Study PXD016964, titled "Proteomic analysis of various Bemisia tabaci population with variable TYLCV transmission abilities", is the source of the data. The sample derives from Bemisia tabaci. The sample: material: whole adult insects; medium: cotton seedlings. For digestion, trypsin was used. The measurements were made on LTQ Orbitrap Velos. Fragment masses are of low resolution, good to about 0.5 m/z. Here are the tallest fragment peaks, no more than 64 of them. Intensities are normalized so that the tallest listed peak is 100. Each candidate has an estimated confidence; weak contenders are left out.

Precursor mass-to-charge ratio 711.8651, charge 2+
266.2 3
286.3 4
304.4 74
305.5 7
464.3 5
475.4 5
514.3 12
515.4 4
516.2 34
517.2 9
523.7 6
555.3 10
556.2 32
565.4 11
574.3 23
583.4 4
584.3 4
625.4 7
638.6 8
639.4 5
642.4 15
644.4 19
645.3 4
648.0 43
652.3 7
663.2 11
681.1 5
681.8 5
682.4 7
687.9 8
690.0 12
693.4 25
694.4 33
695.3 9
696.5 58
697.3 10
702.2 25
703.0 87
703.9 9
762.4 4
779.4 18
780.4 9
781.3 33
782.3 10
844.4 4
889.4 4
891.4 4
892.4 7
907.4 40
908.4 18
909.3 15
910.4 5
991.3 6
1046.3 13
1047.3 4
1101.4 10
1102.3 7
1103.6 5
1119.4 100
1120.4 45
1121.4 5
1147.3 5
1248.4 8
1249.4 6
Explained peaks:
m/z 304.4: y2+ +ER
m/z 516.2: y4+ +PD
m/z 644.4: y5+ +K
m/z 781.3: y6+ +H
m/z 1046.3: y8+ +HQ
m/z 523.7: y8++
m/z 574.3: y9++ +T
m/z 648.0: y10++ +F
m/z 514.3: b4+
m/z 642.4: b5+ +Q
m/z 779.4: b6+ +H
m/z 907.4: b7+ +K
m/z 1119.4: b9+ +PD
m/z 1248.4: b10+ +E
m/z 891.4: y7-H2O+
m/z 892.4: y7-NH3+
m/z 565.4: y9-H2O++
m/z 762.4: b6-NH3+
m/z 889.4: b7-H2O+
m/z 1101.4: b9-H2O+
m/z 703.0: parent-H2O++
m/z 515.4: b4+ M+1
m/z 517.2: y4+ M+1
m/z 645.3: y5+ M+1
m/z 780.4: b6+ M+1
m/z 782.3: y6+ M+1
m/z 908.4: b7+ M+1
m/z 1047.3: y8+ M+1
m/z 1102.3: b9-H2O+ M+1
m/z 1120.4: b9+ M+1
m/z 1249.4: b10+ M+1
First choice: KFTHQHKPDER (99%)
Modifications: none; Mass error: -0.5 ppm; Protein match: EF-hand domain-containing protein (BEMITA_LOCUS14261, A0A9P0AQQ7); Residues whose order the peaks leave open: P8-D9